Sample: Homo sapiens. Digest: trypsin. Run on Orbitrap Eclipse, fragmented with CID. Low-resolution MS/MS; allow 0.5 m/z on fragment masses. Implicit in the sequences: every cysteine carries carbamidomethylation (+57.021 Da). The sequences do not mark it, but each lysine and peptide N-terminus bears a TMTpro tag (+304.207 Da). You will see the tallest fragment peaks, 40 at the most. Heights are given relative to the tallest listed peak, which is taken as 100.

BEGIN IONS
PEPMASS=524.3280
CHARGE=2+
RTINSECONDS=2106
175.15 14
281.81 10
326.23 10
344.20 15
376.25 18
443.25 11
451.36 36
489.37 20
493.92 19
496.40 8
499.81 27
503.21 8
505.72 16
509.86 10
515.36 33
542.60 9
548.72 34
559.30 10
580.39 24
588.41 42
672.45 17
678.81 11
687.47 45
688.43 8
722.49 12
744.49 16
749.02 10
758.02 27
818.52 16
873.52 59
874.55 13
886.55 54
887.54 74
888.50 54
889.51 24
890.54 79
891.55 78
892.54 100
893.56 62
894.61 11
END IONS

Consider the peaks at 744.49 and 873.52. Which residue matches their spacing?
The spacing of 129.03 matches glutamate (E), whose residue mass is 129.04.

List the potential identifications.
- AIVVGER	0.99

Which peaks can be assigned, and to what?
175.15 (y1), 559.30 (y5), 672.45 (y6), 376.25 (b1), 489.37 (b2), 588.41 (b3), 687.47 (b4), 744.49 (b5), 873.52 (b6), 344.20 (y3-17), 443.25 (y4-17), 515.36 (parent-18^2+), 688.43 (b4 isotope), 874.55 (b6 isotope)

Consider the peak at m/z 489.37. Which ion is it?
You are looking at b2 at m/z 489.37, which corresponds to the first 2 residues (AI), charge 1+.

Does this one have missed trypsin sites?
Zero missed sites.

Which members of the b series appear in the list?
b1, b2, b3, b4, b5 and b6.

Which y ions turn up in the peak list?
y1, y5 and y6.